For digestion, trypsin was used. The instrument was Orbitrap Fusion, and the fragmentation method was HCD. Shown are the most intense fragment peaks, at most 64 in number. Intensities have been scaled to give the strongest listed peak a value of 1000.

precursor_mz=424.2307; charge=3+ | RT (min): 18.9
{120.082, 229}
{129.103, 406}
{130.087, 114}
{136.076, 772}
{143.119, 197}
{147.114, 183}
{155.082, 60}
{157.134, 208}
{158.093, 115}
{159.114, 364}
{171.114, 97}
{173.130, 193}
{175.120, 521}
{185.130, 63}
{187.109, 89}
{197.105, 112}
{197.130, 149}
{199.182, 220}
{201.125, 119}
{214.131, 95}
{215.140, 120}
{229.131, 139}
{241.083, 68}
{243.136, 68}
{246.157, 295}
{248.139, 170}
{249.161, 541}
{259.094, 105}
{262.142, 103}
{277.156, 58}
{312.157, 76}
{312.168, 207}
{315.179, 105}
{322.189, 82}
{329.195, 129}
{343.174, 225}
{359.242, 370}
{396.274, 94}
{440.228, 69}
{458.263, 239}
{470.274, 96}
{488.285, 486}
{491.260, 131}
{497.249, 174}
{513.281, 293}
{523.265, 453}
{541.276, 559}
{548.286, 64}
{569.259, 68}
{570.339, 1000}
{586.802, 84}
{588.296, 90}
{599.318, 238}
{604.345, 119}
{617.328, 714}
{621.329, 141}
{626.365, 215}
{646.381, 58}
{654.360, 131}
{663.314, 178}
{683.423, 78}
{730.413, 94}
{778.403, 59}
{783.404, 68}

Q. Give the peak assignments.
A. y1 (175.120); y2 (246.157); y3 (359.242); y4 (488.285); y5 (617.328); y6 (730.413); b2 (214.131); b3 (343.174); b4 (440.228); b5 (541.276); b6 (654.360); b7 (783.404); y1-NH3 (158.093); y2-NH3 (229.131); y4-H2O (470.274); y5-H2O (599.318); b2-NH3 (197.105); b5-H2O (523.265); a3 (315.179); a5 (513.281); a6 (626.365)

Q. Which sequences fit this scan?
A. GREPTIEEIAR (very high)

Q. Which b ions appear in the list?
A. b2, b3, b4, b5, b6 and b7.